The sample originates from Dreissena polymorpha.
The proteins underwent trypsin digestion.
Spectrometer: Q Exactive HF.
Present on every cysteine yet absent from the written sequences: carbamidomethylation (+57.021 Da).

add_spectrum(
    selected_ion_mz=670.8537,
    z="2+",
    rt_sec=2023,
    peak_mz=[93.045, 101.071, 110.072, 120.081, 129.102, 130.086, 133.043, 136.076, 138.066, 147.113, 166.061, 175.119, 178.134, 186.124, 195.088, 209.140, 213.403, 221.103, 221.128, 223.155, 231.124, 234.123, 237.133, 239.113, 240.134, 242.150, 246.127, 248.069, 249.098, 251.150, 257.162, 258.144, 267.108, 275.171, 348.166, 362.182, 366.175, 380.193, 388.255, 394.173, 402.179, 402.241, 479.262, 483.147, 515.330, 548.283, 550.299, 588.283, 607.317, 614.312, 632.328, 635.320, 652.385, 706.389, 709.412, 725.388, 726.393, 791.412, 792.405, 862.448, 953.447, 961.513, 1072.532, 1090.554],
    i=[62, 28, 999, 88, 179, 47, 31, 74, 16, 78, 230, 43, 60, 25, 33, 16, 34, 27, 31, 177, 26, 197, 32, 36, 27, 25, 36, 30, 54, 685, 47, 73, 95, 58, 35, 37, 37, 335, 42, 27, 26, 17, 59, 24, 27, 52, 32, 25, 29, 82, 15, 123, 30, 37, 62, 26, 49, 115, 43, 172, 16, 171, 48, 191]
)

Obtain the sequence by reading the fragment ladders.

The precursor ion at m/z 670.8537 carries charge 2+, so its neutral mass is 1339.693 Da.

y ladder, read from the C-terminal end, beginning with water plus a proton (19.018):
y1 147.113: +128.095 = K
y2 275.171: +128.058 = Q
y3 388.255: +113.084 = L/I
y4 548.283: +160.028 = C(+57.02)
y5 635.320: +87.037 = S
y? 791.412: +156.092 = a gap that fits R, or G + V (order open)
y? 862.448: +71.036 = A
y? 961.513: +99.065 = V
y? 1090.554: +129.041 = E
Subtracting the last y ion from MH+: 250.15 = a gap that fits H + L/I (order open)

b series read N-terminus first; origin at a proton (1.007):
b2 251.150: +250.143 = a gap that fits H + L/I (order open)
b3 380.193: +129.043 = E
b4 479.262: +99.069 = V
b5 550.299: +71.037 = A
b6 607.317: +57.018 = G
b7 706.389: +99.072 = V
b9 953.447: +247.058 = a gap that fits C(+57.02) + S (order open)
From the final b ion to the full peptide (MH+, water subtracted): 369.24 = an unread stretch

Partial sequence: <gap 250.143>EVAGVSCLQK. Each L may be isoleucine.

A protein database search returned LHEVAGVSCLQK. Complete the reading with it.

250.143 = LH (calculated 250.143)
Whole peptide: calculated 1339.692 Da, measured 1339.693.

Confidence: 99%
Ion assignments: y1 at 147.113, y2 at 275.171, y3 at 388.255, y4 at 548.283, y5 at 635.320, y7 at 791.412, y8 at 862.448, y9 at 961.513, y10 at 1090.554, y11++ at 614.312, b2 at 251.150, b3 at 380.193, b4 at 479.262, b5 at 550.299, b6 at 607.317, b7 at 706.389, b9 at 953.447, y1-H2O at 129.102, y1-NH3 at 130.086, y2-H2O at 257.162, y2-NH3 at 258.144, y10-H2O at 1072.532, b3-H2O at 362.182, a2 at 223.155, internal-HE-CO at 239.113, internal-LQ at 242.150, internal-SC at 248.069, internal-HE-H2O at 249.098, internal-HE at 267.108, internal-HEV-H2O at 348.166, internal-HEV at 366.175, internal-CLQ at 402.179, Q immonium at 101.071, H immonium at 110.072, C(cam) immonium at 133.043